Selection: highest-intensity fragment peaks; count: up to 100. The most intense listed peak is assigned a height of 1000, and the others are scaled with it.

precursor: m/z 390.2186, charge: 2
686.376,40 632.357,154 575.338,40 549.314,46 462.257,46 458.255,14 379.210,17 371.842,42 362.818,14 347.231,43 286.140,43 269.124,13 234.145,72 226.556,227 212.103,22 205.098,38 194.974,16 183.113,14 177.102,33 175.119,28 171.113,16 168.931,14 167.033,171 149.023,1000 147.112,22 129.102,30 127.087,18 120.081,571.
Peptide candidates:
  FGLDLSK (prob. 99%)
Modified residues: none
Molecular formula: C36H58N8O11
Precursor error: +0.2 ppm
Matched intensity: 39%
Bonds covered: 6 of 6
Explained peaks: {"120.081": "imm(F)", "129.102": "y1-H2O", "147.112": "y1", "177.102": "a2", "205.098": "b2", "234.145": "y2", "286.140": "internal-GLD", "347.231": "y3", "462.257": "y4", "575.338": "y5", "632.357": "y6"}

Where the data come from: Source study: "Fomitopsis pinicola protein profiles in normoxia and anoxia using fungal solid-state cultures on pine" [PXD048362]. Source organism: Fomitopsis pinicola. The digesting enzyme was trypsin. Acquisition instrument: Orbitrap Exploris 480.